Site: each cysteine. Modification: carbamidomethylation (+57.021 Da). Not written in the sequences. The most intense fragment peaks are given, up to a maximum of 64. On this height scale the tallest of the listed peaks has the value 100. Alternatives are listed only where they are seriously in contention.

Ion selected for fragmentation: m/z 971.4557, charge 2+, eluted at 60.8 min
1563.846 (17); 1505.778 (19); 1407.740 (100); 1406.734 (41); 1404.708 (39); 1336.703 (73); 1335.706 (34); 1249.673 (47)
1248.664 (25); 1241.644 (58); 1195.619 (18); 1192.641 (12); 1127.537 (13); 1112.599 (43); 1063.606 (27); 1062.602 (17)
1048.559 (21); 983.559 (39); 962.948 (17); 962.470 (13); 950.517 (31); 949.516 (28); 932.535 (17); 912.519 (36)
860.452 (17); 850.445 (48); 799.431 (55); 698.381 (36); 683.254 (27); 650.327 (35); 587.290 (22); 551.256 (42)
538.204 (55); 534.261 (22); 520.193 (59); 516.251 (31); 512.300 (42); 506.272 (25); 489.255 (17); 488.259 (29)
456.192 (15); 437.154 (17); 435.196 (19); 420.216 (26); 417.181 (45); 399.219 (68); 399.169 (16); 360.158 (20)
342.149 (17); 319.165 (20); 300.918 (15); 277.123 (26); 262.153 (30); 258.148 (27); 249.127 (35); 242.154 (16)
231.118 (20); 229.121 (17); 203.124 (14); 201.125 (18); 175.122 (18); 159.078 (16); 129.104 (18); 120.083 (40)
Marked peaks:
- y1 +R, 175.122
- y2 +S, 262.153
- y3 +H, 399.219
- y4 +I, 512.300
- y5 +W, 698.381
- y6 +T, 799.431
- y7 +L, 912.519
- y8 +A, 983.559
- y9 +E, 1112.599
- y10 +E, 1241.644
- y11 +Y, 1404.708
- b4, 538.204
- b4-H2O, 520.193
- b5-H2O, 683.254
- prec-NH3^2, 962.948
- imm F, 120.083
Leading candidate: [Acetyl]-M[Oxidation]FNSYEEALTWIHSR
Assignment confidence: 99%
PTMs: acetylation on the N-terminus and oxidation on M1; Error: +12.4 ppm; Intensity explained: 34%; Bond coverage: 11 of 14; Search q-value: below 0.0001; Protein match: Dihydrofolate synthase/folylpolyglutamate synthase (MX635_06200, A0AAW8RAU1); Residues: 1-15; Taxon: Carnobacterium divergens; Precursor neutral mass: 1940.897 Da
Looks chimeric with: EFTGVASGELVSIVMTGDK, 2+, precursor 970.50. Ions: b2 277.123, y3 319.165, y4 420.216, b4 435.196, b5 534.261, y5 551.256, y6 650.327, y8 850.445, y9 949.516, y10 1062.602, y12 1248.664, y13 1335.706, y14 1406.734

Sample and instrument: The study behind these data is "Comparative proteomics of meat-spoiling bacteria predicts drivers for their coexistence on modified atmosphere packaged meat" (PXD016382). Conditions of this sample: material: bacterial cells; medium: meat simulation medium; time: exponential growth phase. For digestion, trypsin was used. The instrument was Q Exactive HF-X, and the fragmentation method was HCD.